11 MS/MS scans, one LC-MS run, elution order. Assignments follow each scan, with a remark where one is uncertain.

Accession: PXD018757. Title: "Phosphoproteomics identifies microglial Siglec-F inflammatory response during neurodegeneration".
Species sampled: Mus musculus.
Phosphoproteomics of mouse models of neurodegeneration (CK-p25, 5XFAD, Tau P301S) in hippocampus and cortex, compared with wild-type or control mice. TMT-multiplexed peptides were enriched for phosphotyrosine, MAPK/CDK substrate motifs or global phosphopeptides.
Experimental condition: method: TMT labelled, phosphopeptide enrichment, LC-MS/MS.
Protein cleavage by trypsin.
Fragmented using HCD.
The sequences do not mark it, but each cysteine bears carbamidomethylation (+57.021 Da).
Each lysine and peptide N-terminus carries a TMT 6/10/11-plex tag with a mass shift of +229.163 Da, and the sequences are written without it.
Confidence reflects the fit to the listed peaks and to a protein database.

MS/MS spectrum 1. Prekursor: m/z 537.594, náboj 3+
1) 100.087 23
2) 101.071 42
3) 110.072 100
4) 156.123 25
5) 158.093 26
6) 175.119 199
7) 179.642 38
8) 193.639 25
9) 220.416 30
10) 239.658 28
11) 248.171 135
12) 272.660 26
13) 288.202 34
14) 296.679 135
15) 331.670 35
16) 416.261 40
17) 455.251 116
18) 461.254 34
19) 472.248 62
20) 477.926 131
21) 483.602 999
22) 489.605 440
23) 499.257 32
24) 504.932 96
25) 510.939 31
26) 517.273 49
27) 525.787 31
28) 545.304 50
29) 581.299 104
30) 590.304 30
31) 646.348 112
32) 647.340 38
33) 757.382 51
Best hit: RHS[Phospho]M[Oxidation]QTEQIR [very high, 99%]
Protein: Ankyrin repeat domain 34A (Ankrd34a, B2RW11)
Assignments: 175.119: y1, 288.202: y2, 416.261: y3, 545.304: y4, 646.348: y5, 193.639: b1^2+, 158.093: y1-NH3, 757.382: y6-NH3, 296.679: b3-H3PO4^2+, 504.932: precursor-H3PO4^3+, 101.071: imm(Q), 110.072: imm(H)

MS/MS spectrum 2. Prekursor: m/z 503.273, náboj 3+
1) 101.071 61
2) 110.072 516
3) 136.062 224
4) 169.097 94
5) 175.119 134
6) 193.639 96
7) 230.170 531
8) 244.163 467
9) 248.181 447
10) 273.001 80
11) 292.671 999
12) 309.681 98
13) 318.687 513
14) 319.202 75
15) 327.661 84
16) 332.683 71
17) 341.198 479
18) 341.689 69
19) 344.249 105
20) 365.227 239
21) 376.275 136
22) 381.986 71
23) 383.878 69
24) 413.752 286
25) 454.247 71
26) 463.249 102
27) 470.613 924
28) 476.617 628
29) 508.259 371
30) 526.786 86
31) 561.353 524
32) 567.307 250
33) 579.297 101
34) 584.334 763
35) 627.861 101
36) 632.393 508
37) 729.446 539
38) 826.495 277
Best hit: RES[Phospho]PPAGQK [very high, 99%]
Protein: Rap1 GTPase-activating protein 1 (Rap1gap, A2ALS5)
Assignments: 376.275: y1, 561.353: y3, 632.393: y4, 729.446: y5, 365.227: y5^2+, 826.495: y6, 413.752: y6^2+, 193.639: b1^2+, 584.334: b3-H3PO4, 292.671: b3-H3PO4^2+, 341.198: b4-H3PO4^2+, 470.613: precursor-H3PO4^3+, 169.097: internal PA, 101.071: imm(Q), 230.170: whole tag

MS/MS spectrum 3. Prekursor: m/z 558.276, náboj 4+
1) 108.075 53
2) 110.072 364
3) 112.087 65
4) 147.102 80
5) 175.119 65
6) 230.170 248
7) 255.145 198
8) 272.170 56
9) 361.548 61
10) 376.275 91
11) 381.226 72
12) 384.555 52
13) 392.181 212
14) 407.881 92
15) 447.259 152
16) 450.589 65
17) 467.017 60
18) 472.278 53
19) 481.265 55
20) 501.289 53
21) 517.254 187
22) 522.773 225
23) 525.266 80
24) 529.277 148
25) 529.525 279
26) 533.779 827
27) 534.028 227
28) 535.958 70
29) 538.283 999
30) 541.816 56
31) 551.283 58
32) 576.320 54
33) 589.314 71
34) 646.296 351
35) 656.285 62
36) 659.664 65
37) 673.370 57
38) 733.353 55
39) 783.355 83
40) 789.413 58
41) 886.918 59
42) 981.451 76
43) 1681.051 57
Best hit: ISENPRRS[Phospho]PTHEMNPR [very high, 98%]
Protein: Opalin (Opalin, Q7M750)
Assignments: 175.119: y1, 272.170: y2, 517.254: y4, 646.296: y5, 783.355: y6, 392.181: y6^2+, 981.451: y8, 673.370: b4, 541.816: b7^2+, 361.548: b7^3+, 255.145: y2-NH3, 533.779: precursor-H3PO4^4+, 110.072: imm(H), 112.087: imm(R-NH3), 230.170: whole tag, 534.028: precursor-H3PO4^4+ iso1

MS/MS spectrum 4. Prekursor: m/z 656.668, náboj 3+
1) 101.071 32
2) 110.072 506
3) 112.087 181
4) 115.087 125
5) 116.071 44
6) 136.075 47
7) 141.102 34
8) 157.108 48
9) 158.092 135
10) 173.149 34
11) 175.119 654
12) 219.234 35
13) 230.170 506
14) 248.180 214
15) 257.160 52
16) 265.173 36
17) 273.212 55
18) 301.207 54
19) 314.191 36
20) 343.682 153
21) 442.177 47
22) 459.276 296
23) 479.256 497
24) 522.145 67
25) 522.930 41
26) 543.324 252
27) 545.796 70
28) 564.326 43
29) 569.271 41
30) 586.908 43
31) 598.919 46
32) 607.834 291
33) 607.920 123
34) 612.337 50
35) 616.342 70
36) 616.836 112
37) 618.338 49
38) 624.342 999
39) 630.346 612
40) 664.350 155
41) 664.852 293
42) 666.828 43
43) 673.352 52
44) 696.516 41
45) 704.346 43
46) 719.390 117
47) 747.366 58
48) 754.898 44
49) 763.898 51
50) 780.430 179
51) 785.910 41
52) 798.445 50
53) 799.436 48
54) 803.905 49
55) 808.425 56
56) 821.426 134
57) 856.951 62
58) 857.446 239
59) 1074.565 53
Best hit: AASPYSQRPAS[Phospho]PTAVR [moderate, 75%]; AASPYS[Phospho]QRPASPTAVR [very low, 15%]
Protein: Plakophilin-4 (Pkp4, Q68FH0)
Assignments for the first candidate: 175.119: y1, 543.324: y5, 301.207: b1, 459.276: b3, 719.390: b5, 545.796: b8^2+, 157.108: y1-H2O, 158.092: y1-NH3, 257.160: y2-NH3, 780.430: y8-H3PO4, 664.350: b11-H3PO4^2+, 273.212: a1, 101.071: imm(Q), 112.087: imm(R-NH3), 136.075: imm(Y), 230.170: whole tag

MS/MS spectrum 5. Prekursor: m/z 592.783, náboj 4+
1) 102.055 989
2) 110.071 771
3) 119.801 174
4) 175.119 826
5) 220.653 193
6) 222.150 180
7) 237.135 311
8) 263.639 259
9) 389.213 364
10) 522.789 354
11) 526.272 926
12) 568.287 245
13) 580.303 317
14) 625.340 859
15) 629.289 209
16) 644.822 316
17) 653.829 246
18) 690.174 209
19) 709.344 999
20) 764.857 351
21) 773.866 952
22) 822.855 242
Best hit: S[Phospho]AKDSDDEEEVVHVDR [moderate, 65%]; SAKDS[Phospho]DDEEEVVHVDR [very low, 35%]
Protein: Syntaxin-1B (Stx1b, P61264)
Assignments for the first candidate: 175.119: y1, 389.213: y3, 526.272: y4, 263.639: y4^2+, 625.340: y5, 629.289: b7^2+, 822.855: b10^2+, 522.789: b6-H3PO4^2+, 580.303: b7-H3PO4^2+, 644.822: b8-H3PO4^2+, 709.344: b9-H3PO4^2+, 773.866: b10-H3PO4^2+, 568.287: precursor-H3PO4^4+, 237.135: internal VH, 102.055: imm(E), 110.071: imm(H)

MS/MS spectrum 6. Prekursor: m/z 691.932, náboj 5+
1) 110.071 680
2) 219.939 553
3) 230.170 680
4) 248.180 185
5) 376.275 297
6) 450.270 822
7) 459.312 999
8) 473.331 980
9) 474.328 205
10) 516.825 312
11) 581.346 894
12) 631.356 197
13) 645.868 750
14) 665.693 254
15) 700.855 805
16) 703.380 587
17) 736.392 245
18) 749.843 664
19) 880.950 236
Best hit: QKS[Phospho]DAEEDGVTGS[Phospho]QDEEDSKPK [low, 60%]; QKS[Phospho]DAEEDGVT[Phospho]GSQDEEDSKPK [very low, 30%]
Protein: Calnexin (Canx, P35564)
Assignments for the first candidate: 376.275: y1, 473.331: y2, 459.312: y4^2+, 516.825: y5^2+, 581.346: y6^2+, 645.868: y7^2+, 703.380: y8^2+, 749.843: b9^2+, 880.950: y12-H3PO4^2+, 450.270: b4-H3PO4^2+, 700.855: b9-H3PO4^2+, 230.170: whole tag

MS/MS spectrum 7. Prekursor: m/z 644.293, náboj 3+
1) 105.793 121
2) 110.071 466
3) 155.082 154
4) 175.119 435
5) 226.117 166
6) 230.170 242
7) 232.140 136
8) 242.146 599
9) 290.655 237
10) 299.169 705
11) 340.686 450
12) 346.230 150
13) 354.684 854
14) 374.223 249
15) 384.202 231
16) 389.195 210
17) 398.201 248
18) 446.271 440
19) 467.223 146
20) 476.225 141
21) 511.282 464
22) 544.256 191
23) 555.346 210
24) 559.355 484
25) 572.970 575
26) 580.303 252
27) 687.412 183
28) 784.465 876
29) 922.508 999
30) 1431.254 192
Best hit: GSHS[Phospho]QSSS[Phospho]PGALTLGR [high, 85%]; GSHS[Phospho]QSS[Phospho]SPGALTLGR [very low, 15%]
Protein: Synapsin-1 (Syn1, O88935)
Assignments for the first candidate: 175.119: y1, 232.140: y2, 446.271: y4, 559.355: y5, 687.412: y7, 784.465: y8, 374.223: b2, 511.282: b3, 580.303: b4-H3PO4, 290.655: b4-H3PO4^2+, 354.684: b5-H3PO4^2+, 398.201: b6-H3PO4^2+, 346.230: a2, 155.082: internal PG, 226.117: internal PGA, 110.071: imm(H), 230.170: whole tag

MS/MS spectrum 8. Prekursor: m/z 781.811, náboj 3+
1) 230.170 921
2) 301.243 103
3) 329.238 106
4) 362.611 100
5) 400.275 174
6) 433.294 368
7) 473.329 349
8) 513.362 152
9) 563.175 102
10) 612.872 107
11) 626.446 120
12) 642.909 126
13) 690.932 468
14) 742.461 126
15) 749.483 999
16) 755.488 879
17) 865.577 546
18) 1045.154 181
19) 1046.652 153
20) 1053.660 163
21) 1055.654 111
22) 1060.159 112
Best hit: VAIIRT[Phospho]PPKSPATPK [very high, 98%]
Protein: Microtubule-associated protein 2 (Map2, P20357)
Assignments: 473.329: y2, 742.461: y5, 690.932: y9^2+, 329.238: b1, 400.275: b2, 513.362: b3, 626.446: b4, 865.577: b6-H3PO4, 433.294: b6-H3PO4^2+, 301.243: a1, 230.170: whole tag

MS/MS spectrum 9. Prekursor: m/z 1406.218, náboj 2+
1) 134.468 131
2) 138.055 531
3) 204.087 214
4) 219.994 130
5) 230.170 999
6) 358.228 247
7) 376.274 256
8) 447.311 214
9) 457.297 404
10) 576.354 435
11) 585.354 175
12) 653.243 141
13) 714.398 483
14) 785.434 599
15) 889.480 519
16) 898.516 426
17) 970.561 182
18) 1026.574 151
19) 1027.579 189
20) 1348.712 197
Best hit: QVQEAIAGISSAAQATS[Phospho]PTDEAK [moderate, 70%]; QVQEAIAGIS[Phospho]SAAQATSPTDEAK [very low, 10%]; QVQEAIAGISS[Phospho]AAQATSPTDEAK [very low, 10%]; QVQEAIAGISSAAQAT[Phospho]SPTDEAK [very low, 5%]
Protein: Catenin alpha-2 (Ctnna2, Q61301)
Assignments for the first candidate: 376.274: y1, 447.311: y2, 576.354: y3, 889.480: y6, 358.228: b1, 457.297: b2, 585.354: b3, 714.398: b4, 785.434: b5, 898.516: b6, 1026.574: b8, 230.170: whole tag, 1027.579: b8 iso1

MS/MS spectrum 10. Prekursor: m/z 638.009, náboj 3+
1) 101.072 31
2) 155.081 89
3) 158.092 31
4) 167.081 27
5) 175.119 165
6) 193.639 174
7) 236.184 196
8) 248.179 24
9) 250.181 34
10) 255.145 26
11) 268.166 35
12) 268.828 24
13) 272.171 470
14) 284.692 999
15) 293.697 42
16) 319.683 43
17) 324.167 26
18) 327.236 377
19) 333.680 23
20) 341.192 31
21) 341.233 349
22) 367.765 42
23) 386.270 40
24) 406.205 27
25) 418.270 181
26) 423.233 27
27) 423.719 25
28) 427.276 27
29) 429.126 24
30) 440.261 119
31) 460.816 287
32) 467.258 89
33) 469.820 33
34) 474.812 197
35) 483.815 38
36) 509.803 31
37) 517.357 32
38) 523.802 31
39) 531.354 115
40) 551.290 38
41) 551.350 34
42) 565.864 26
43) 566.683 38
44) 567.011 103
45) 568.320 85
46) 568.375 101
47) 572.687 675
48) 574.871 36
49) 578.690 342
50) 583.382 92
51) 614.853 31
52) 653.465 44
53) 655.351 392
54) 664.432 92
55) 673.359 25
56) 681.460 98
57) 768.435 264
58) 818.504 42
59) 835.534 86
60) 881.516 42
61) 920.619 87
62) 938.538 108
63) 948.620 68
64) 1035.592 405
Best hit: RLS[Phospho]LPGLLSQVS[Phospho]PR [very high, 99%]
Protein: Alsin (Als2, Q920R0)
Assignments: 175.119: y1, 272.171: y2, 386.270: b1, 193.639: b1^2+, 250.181: b2^2+, 333.680: b3^2+, 467.258: b6^2+, 523.802: b7^2+, 158.092: y1-NH3, 255.145: y2-NH3, 341.192: y3-H3PO4, 440.261: y4-H3PO4, 568.320: y5-H3PO4, 655.351: y6-H3PO4, 768.435: y7-H3PO4, 881.516: y8-H3PO4, 938.538: y9-H3PO4, 1035.592: y10-H3PO4, 568.375: b3-H3PO4, 284.692: b3-H3PO4^2+, 681.460: b4-H3PO4, 341.233: b4-H3PO4^2+, 835.534: b6-H3PO4, 418.270: b6-H3PO4^2+, 948.620: b7-H3PO4, 474.812: b7-H3PO4^2+, 531.354: b8-H3PO4^2+, 574.871: b9-H3PO4^2+, 614.853: b9-H2O^2+, 155.081: internal PG, 268.166: internal LPG, 101.072: imm(Q)

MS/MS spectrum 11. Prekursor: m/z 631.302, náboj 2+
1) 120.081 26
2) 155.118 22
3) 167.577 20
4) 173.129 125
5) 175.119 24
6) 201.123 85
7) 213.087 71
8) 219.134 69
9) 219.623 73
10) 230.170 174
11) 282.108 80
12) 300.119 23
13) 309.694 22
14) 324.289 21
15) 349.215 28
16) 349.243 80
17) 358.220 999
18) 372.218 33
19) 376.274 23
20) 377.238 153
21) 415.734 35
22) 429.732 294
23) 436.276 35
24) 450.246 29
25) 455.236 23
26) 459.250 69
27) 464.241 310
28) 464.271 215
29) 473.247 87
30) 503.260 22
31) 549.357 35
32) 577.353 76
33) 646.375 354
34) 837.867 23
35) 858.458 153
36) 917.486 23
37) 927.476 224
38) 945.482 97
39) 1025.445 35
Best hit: FSIS[Phospho]PDSLS [very high, 99%]
Protein: ATP-sensitive inward rectifier potassium channel 11 (Kcnj11, Q61743)
Assignments: 219.134: y2, 377.238: b1, 464.271: b2, 577.353: b3, 201.123: y2-H2O, 646.375: b4-H3PO4, 858.458: b6-H3PO4, 945.482: b7-H3PO4, 1025.445: b7-H2O, 349.243: a1, 436.276: a2, 549.357: a3, 282.108: internal PDS-H2O, 300.119: internal PDS, 120.081: imm(F), 230.170: whole tag